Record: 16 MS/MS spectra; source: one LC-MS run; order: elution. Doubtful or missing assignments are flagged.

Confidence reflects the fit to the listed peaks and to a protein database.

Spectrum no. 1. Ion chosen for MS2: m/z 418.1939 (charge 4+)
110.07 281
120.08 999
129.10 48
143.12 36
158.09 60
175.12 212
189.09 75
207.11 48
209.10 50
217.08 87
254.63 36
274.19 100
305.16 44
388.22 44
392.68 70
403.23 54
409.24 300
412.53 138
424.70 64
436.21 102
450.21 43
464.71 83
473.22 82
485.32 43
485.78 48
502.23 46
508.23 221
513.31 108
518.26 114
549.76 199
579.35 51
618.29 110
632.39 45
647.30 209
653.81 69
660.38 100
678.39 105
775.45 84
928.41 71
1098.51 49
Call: FSEAHGISGHEDEVR, 0.99
Modified residues: none | Protein's organism: Akkermansia muciniphila
Peak labels: imm. H = 110.07 | imm. F = 120.08 | y1-NH3 = 158.09 | y1 = 175.12 | int SE-CO = 189.09 | a2 = 207.11 | int AH = 209.10 | int SE = 217.08 | y2 = 274.19 | y6²⁺ = 392.68 | y3 = 403.23 | y11³⁺ = 412.53 | y12³⁺ = 436.21 | y8²⁺ = 464.71 | y14³⁺ = 508.23 | y4 = 518.26 | y10²⁺ = 549.76 | y11²⁺ = 618.29 | y5 = 647.30 | y12²⁺ = 653.81 | y8 = 928.41 | y10 = 1098.51

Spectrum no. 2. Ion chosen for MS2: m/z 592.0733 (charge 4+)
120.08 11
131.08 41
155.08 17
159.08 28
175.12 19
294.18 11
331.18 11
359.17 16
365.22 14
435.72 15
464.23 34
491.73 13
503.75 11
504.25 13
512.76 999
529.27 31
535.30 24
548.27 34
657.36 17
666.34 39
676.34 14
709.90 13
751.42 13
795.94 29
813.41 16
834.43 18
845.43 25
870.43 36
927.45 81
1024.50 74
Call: RLKPGARPLAGGEDTAVFPADAR, 0.60
Peak labels: imm. F = 120.08 | y1 = 175.12 | y5 = 529.27 | y6 = 676.34 | b14²⁺ = 709.90 | b15-H2O²⁺ = 751.42 | b16²⁺ = 795.94 | y19-NH3²⁺ = 927.45
Further peaks fit a co-eluting peptide: SAPGGFMTMKR, charge 2, m/z 591.79; its peaks: b2 = 159.08 | y4 = 535.30 | y5 = 666.34 | y6 = 813.41 | y7 = 870.43 | y9 = 1024.50

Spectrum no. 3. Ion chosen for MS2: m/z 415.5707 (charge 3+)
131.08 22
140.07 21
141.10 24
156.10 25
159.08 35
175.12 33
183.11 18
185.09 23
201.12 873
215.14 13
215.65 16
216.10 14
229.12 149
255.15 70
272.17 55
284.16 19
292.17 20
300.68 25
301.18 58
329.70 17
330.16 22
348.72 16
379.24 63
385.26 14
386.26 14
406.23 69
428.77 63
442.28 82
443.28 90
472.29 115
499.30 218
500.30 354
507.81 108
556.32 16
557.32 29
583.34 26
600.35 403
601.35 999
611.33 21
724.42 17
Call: ETASVVLDRVR, 0.90
Modified residues: none | Protein's organism: Akkermansia muciniphila
Peak labels: y1 = 175.12 | y3²⁺ = 215.65 | y5²⁺ = 329.70 | y6²⁺ = 379.24 | y7²⁺ = 428.77 | y8²⁺ = 472.29 | y9-NH3²⁺ = 499.30 | y9²⁺ = 507.81

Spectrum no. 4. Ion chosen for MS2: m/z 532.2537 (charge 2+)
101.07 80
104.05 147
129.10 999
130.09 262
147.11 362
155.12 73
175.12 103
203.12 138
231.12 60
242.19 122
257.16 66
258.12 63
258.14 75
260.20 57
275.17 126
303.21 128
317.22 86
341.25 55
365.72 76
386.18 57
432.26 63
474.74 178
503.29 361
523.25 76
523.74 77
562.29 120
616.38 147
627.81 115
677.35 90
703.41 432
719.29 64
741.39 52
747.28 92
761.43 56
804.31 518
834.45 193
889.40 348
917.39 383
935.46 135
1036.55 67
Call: DCDRAWGLK, 0.99
Modified residues: none | Protein's organism: Akkermansia muciniphila
Peak labels: y1-H2O = 129.10 | y1-NH3 = 130.09 | y1 = 147.11 | y2 = 260.20 | y3 = 317.22 | y6²⁺ = 365.72 | y8²⁺ = 474.74 | y4 = 503.29 | precursor-H2O²⁺ = 523.25 | precursor-NH3²⁺ = 523.74 | a6 = 719.29 | b6 = 747.28 | b7 = 804.31 | a8 = 889.40 | b8 = 917.39
Further peaks fit a co-eluting peptide: LKVMSTTMSIAEKR, charge 3, m/z 532.29; its peaks: y1 = 175.12 | b2 = 242.19 | y2 = 303.21 | b3 = 341.25 | y3 = 432.26 | y5 = 616.38 | y6 = 703.41 | b7 = 761.43 | y7 = 834.45 | y9 = 1036.55

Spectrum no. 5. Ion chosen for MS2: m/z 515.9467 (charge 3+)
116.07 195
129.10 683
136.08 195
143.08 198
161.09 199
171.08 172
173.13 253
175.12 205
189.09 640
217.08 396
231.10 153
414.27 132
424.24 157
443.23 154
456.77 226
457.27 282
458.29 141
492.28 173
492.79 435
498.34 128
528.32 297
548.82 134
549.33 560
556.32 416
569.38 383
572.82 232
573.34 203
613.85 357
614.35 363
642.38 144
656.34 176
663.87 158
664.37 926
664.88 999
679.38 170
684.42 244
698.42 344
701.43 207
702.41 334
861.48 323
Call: STNVTSWKLDAPVK, 0.90
Modified residues: none | Protein's organism: Akkermansia muciniphila
Peak labels: y1-H2O = 129.10 | a2 = 161.09 | b2-H2O = 171.08 | b2 = 189.09 | y4 = 414.27 | y10²⁺ = 572.82 | y11-NH3²⁺ = 613.85 | y11-NH3²⁺ isotope = 614.35 | y6 = 642.38 | y12²⁺ = 679.38

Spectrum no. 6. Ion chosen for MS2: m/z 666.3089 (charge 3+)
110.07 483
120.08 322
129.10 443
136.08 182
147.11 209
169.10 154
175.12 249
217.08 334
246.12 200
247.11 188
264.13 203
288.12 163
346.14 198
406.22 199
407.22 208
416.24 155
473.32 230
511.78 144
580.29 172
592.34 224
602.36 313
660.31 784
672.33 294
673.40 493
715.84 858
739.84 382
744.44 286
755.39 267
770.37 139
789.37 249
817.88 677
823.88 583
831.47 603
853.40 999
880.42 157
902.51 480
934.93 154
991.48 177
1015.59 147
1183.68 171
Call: QYAGFSTAEESNAFYRR, 0.90
Modified residues: none | Protein's organism: Akkermansia muciniphila
Peak labels: imm. F = 120.08 | imm. Y = 136.08 | y1 = 175.12 | a2 = 264.13 | b3-NH3 = 346.14 | precursor-H2O³⁺ = 660.31 | y11²⁺ = 672.33 | y12²⁺ = 715.84 | y13²⁺ = 789.37 | y14²⁺ = 817.88 | y15²⁺ = 853.40 | y16²⁺ = 934.93
Further peaks fit a co-eluting peptide: TDAEAPHRPSTWEPALASAAEAVKR, charge 4, m/z 666.09; its peaks: b2 = 217.08 | b3 = 288.12 | y4 = 473.32 | y5 = 602.36 | y6 = 673.40 | y7 = 744.44 | y8 = 831.47 | y9 = 902.51 | y10 = 1015.59 | y12 = 1183.68

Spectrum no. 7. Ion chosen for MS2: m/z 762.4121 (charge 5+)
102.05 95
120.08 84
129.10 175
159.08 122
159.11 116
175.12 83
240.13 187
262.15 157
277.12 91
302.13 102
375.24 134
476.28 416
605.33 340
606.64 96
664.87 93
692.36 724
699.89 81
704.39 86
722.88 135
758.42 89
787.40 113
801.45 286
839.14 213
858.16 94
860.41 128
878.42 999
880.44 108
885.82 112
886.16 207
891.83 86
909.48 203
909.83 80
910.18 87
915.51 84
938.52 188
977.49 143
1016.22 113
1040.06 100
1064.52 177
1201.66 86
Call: EKFNAVVNKIQELHDKGQPILIGTASVDASETLSR, 0.90
Modified residues: none | Protein's organism: Akkermansia muciniphila
Peak labels: a1 = 102.05 | imm. F = 120.08 | int GT = 159.08 | y1 = 175.12 | b2-H2O = 240.13 | y2 = 262.15 | int SVD = 302.13 | y3 = 375.24 | y4 = 476.28 | y5 = 605.33 | y6 = 692.36 | b21³⁺ = 801.45 | b22³⁺ = 839.14 | y8-H2O = 860.41 | y8 = 878.42 | b24³⁺ = 891.83 | b25³⁺ = 915.51 | y9 = 977.49 | b18²⁺ = 1040.06 | y10 = 1064.52 | b21²⁺ = 1201.66

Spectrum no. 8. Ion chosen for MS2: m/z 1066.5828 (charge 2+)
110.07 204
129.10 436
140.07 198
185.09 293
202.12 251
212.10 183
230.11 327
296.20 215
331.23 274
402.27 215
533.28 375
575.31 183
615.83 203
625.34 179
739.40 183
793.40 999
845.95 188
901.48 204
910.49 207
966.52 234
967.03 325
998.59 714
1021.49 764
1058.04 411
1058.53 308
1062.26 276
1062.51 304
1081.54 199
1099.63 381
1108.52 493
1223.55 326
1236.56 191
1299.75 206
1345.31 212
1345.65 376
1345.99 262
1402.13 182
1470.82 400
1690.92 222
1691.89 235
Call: VTLQGYGNSLTPEKLEAALK, 0.90
Modified residues: none | Protein's organism: Akkermansia muciniphila
Peak labels: y1-H2O = 129.10 | b3-H2O = 296.20 | y3 = 331.23 | y4 = 402.27 | y16²⁺ = 845.95 | b17²⁺ = 901.48 | y18²⁺ = 966.52 | y18²⁺ isotope = 967.03 | y9 = 998.59 | y10 = 1099.63 | y12 = 1299.75 | y14 = 1470.82 | y16 = 1690.92

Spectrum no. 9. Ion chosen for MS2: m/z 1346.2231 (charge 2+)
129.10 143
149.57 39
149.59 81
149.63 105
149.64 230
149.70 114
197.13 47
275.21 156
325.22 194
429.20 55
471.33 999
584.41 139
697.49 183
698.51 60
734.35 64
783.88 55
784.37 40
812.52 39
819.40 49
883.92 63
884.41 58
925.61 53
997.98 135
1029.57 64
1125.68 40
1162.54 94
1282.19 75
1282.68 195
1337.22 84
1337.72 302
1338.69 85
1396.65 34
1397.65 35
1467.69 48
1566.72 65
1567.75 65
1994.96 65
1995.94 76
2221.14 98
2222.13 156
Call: FSALSEAQGRDYAAVAELDIIPVKK, 0.90
Modified residues: none | Protein's organism: Akkermansia muciniphila
Peak labels: y1-H2O = 129.10 | int PV = 197.13 | y2 = 275.21 | int PVK = 325.22 | int AELD = 429.20 | y4 = 471.33 | y5 = 584.41 | y6 = 697.49 | b14²⁺ = 734.35 | b15²⁺ = 783.88 | y7 = 812.52 | b16²⁺ = 819.40 | b17²⁺ = 883.92 | y8 = 925.61 | b19²⁺ = 997.98 | y10 = 1125.68 | b11 = 1162.54 | precursor-H2O²⁺ = 1337.22 | precursor-NH3²⁺ = 1337.72 | b13 = 1396.65 | b13 isotope = 1397.65 | b14 = 1467.69 | b19 = 1994.96 | b21 = 2221.14 | b21 isotope = 2222.13

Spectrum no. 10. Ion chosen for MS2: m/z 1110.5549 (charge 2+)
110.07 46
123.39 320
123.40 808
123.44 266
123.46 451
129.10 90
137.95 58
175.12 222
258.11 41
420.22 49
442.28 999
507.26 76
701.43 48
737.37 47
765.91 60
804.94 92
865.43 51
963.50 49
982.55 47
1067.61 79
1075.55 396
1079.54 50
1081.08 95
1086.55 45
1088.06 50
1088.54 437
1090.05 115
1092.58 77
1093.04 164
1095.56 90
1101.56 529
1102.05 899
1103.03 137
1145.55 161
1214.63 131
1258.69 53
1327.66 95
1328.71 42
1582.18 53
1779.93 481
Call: GQGMTTNWLRPIQMVSGSTR, 0.90
Modified residues: none | Protein's organism: Akkermansia muciniphila
Peak labels: y1 = 175.12 | y4 = 420.22 | y5 = 507.26 | y7 = 737.37 | y13²⁺ = 765.91 | y8 = 865.43 | y10 = 1075.55 | precursor-H2O²⁺ = 1101.56 | precursor-NH3²⁺ = 1102.05 | b10 = 1145.55 | y11-NH3 = 1214.63
Further peaks fit a co-eluting peptide: GAELLEKFLKEYRSDPVAR, charge 2, m/z 1111.10; its peaks: b3 = 258.11 | y4 = 442.28 | y8 = 963.50 | b15 = 1779.93

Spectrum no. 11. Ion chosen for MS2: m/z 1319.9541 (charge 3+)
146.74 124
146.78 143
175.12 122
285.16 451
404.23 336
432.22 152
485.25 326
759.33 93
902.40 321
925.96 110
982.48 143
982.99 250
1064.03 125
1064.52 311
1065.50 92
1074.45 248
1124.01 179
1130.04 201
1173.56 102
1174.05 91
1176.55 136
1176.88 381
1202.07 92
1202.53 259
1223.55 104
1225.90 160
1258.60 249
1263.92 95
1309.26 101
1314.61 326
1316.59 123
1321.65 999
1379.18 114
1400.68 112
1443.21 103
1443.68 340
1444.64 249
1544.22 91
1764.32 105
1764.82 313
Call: LGNFPDDITADRVVAQHNYMSGLGALQGDTSNDYFR, 0.90
Modified residues: none | Protein's organism: Akkermansia muciniphila
Peak labels: y1 = 175.12 | b3 = 285.16 | a4 = 404.23 | b4 = 432.22 | y3 = 485.25 | b7 = 759.33 | y7 = 902.40 | b18²⁺ = 982.48 | b18²⁺ isotope = 982.99 | y9 = 1074.45

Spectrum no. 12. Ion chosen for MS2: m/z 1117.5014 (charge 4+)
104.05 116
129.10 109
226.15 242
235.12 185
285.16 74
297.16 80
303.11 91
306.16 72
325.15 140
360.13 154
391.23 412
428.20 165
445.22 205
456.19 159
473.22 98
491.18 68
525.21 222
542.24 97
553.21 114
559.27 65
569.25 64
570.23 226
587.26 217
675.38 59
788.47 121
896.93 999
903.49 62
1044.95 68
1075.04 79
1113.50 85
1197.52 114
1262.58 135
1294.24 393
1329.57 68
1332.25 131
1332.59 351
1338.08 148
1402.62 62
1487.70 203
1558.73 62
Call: MGNGLNPDYDFWSFGKDGDSDLKDPHAPENEDDIGNLPKF, 0.90
Modified residues: none | Protein's organism: Akkermansia muciniphila
Peak labels: imm. M = 104.05 | int PK = 226.15 | int PH = 235.12 | int NGL = 285.16 | b3 = 303.11 | int PHA = 306.16 | b4 = 360.13 | y3 = 391.23 | a5 = 445.22 | b5-NH3 = 456.19 | b5 = 473.22 | int PDYD = 491.18 | a6 = 559.27 | b6-H2O = 569.25 | b6-NH3 = 570.23 | b6 = 587.26 | y6 = 675.38 | y7 = 788.47 | y16²⁺ = 896.93 | y8 = 903.49 | y19²⁺ = 1075.04 | y34³⁺ = 1294.24 | y35³⁺ = 1332.25 | y35³⁺ isotope = 1332.59 | b24²⁺ = 1338.08 | y13 = 1487.70 | y14 = 1558.73

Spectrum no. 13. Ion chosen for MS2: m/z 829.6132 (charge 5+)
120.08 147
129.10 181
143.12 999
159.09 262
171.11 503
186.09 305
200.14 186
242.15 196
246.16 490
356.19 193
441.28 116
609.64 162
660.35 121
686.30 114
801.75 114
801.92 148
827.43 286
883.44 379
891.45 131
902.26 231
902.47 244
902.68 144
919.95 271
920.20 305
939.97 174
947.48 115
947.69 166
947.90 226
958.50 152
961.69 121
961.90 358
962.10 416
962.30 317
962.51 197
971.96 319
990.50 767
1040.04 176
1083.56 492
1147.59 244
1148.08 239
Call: GIANIDTQGAVHPDQFWQSVTLGNVKSDRFSDLWDAR, 0.90
Modified residues: none | Protein's organism: Akkermansia muciniphila
Peak labels: imm. F = 120.08 | a2 = 143.12 | imm. W = 159.09 | b2 = 171.11 | int AN = 186.09 | b3 = 242.15 | y2 = 246.16 | b4 = 356.19 | y5 = 660.35 | y21³⁺ = 827.43 | y15²⁺ = 883.44 | y16²⁺ = 939.97 | y17²⁺ = 990.50 | y18²⁺ = 1040.04 | y19²⁺ = 1083.56 | y20²⁺ = 1147.59

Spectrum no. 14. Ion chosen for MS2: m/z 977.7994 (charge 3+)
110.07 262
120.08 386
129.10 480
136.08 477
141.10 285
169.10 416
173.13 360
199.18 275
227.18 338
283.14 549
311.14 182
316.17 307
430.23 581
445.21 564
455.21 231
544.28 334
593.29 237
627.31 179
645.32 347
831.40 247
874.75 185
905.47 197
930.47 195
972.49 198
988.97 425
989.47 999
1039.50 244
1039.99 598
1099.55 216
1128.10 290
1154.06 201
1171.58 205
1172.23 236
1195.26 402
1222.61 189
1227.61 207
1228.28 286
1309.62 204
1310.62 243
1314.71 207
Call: FYPAFEVTPELDAAASEYVTHYPEGK, 0.90
Modified residues: none | Protein's organism: Akkermansia muciniphila
Peak labels: imm. H = 110.07 | imm. F = 120.08 | y1-H2O = 129.10 | imm. Y = 136.08 | a2 = 283.14 | b2 = 311.14 | int PAF = 316.17 | y4 = 430.23 | int PAFE = 445.21 | int PELD = 455.21 | int PAFEV = 544.28 | y5 = 593.29 | int PAFEVT = 645.32 | y7 = 831.40 | y8 = 930.47 | y18²⁺ = 988.97 | y19²⁺ = 1039.50 | y19²⁺ isotope = 1039.99 | y11 = 1309.62 | y11 isotope = 1310.62

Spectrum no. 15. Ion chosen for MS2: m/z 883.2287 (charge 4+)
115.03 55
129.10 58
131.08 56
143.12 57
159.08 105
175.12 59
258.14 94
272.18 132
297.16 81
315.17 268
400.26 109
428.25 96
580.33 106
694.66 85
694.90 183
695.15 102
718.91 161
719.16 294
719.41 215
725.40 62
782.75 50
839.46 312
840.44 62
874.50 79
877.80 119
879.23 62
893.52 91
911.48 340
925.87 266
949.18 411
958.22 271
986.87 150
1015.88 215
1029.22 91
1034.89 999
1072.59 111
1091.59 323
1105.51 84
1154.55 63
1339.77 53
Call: SAVGIGSLLTDGIGDTLRVSLTEDAVREVPVAYR, 0.90
Modified residues: none | Protein's organism: Akkermansia muciniphila
Peak labels: a2 = 131.08 | b2 = 159.08 | y1 = 175.12 | b3 = 258.14 | b4-H2O = 297.16 | b4 = 315.17 | a5 = 400.26 | b5 = 428.25 | y10²⁺ = 580.33 | y19³⁺ = 725.40 | y21³⁺ = 782.75 | y23³⁺ = 839.46 | y24³⁺ = 877.80 | y25³⁺ = 911.48 | y26³⁺ = 949.18 | y27³⁺ = 986.87 | y28³⁺ = 1015.88 | y29³⁺ = 1034.89 | y30³⁺ = 1072.59 | y31³⁺ = 1091.59

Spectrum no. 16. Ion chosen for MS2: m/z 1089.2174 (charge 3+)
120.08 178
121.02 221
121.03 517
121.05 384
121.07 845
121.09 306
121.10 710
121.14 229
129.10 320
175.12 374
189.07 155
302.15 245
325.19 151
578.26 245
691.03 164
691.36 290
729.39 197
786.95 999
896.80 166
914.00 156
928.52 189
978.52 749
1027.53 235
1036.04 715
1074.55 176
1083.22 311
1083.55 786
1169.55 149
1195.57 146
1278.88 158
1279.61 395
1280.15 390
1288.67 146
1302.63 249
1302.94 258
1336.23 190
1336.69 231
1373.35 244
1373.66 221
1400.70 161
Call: MGLFEIFEIDDEVRRMINENLTSPQLR, 0.90
Modified residues: none | Protein's organism: Akkermansia muciniphila
Peak labels: imm. F = 120.08 | y1 = 175.12 | b2 = 189.07 | b3 = 302.15 | b5 = 578.26 | b6 = 691.36 | y15²⁺ = 914.00 | y8 = 928.52 | y16²⁺ = 978.52 | y17-NH3²⁺ = 1027.53 | y17²⁺ = 1036.04 | precursor-H2O³⁺ = 1083.22 | precursor-NH3³⁺ = 1083.55 | b19²⁺ = 1169.55 | b10 = 1195.57 | y23-NH3²⁺ = 1400.70

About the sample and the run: The sample derives from Akkermansia muciniphila ATCC BAA-835. Conditions of this sample: strain: MucT (ATCC BAA-835); material: cells; medium: basal medium; treatment: vehicle control; time: 21 h. Digestion of the proteins employed trypsin. Acquisition details: instrument Orbitrap Exploris 480, fragmentation HCD.